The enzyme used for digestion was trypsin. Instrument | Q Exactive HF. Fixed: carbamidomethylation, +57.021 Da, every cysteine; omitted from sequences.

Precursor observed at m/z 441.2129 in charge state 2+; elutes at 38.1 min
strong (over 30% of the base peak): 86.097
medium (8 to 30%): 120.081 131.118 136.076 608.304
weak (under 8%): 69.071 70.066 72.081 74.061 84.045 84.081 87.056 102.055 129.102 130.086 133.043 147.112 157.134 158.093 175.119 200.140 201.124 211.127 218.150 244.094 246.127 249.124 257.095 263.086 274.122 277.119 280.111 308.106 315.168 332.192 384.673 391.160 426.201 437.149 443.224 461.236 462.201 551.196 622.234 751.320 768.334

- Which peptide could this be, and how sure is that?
  #1 ICFENAK, 0.99

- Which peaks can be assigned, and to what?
  84.05 immonium E-H2O, 84.08 immonium K-NH3, 86.10 immonium L/I, 87.06 immonium N, 102.06 immonium E, 120.08 immonium F, 129.10 y1-H2O, 130.09 y1-NH3, 133.04 immonium C(cam), 147.11 y1, 200.14 y2-H2O, 201.12 y2-NH3, 218.15 y2, 244.09 int. EN, 246.13 a2, 249.12 int. FE-CO, 274.12 b2, 277.12 int. FE, 280.11 int. CF-CO, 308.11 int. CF, 315.17 y3-NH3, 332.19 y3, 384.67 y6++, 391.16 int. FEN, 437.15 int. CFE, 443.22 y4-H2O, 461.24 y4, 462.20 int. FENA, 551.20 int. CFEN, 608.30 y5, 768.33 y6

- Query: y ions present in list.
  y1, y2, y3, y4, y5 and y6.

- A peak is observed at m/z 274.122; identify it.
  m/z 274.122, ion b2, the first 2 residues (IC), charge 1+.

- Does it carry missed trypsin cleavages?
  Count: 0.